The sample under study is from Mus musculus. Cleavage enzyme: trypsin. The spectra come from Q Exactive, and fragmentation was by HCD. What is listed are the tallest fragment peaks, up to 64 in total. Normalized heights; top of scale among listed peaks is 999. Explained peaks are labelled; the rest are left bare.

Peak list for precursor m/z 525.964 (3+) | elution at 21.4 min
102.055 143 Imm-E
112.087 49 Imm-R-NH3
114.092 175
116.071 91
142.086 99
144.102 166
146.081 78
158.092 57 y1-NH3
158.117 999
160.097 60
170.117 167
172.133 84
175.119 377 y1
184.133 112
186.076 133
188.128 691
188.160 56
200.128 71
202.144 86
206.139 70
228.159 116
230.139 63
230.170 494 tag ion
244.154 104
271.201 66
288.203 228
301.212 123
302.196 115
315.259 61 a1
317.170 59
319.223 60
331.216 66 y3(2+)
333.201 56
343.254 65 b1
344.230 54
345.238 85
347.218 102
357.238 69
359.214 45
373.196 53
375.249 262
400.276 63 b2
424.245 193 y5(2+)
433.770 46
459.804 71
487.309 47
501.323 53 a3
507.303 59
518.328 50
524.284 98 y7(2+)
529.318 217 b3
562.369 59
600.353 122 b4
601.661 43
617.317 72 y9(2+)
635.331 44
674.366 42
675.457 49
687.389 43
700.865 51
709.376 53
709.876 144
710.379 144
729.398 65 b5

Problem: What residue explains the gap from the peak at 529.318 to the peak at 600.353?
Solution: Gap of 71.035 observed, consistent with residue mass 71.037 for alanine (A).

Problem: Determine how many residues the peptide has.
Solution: Its length is 10 residues.

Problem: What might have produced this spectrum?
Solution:
  [TMT6plex]-LGEAEGEK[TMT6plex]ER, probability 99%

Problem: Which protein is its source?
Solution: Centrosomal protein of 131 kDa (Cep131, Q62036), residues 935 to 944.

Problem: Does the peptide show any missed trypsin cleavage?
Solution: The count is 1, after K8.

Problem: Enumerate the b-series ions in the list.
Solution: b1, b2, b3, b4 and b5.